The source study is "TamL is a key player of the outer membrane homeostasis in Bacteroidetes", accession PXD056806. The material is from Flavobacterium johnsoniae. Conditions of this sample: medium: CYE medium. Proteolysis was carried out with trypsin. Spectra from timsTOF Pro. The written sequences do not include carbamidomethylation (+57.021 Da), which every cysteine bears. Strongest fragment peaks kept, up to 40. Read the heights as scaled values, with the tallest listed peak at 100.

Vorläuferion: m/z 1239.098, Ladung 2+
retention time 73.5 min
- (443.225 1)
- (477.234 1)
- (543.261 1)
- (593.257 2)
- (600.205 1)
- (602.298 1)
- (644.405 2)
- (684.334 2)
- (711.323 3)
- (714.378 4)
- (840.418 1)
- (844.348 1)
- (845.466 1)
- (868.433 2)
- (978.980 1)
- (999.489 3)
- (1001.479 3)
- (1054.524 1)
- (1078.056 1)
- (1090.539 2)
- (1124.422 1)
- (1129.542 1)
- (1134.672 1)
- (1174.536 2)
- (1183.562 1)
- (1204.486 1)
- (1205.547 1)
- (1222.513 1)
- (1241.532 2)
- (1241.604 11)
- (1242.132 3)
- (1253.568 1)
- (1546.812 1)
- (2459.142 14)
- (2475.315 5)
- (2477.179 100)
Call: GSQTNLLGNNPSQDLINSFSNEK (prob. 0.60)
Fragment assignments: 477.23 [y4], 711.32 [y6], 714.38 [b7], 868.43 [b9-NH3], 999.49 [b10], 1183.56 [b12], 2477.18 [parent]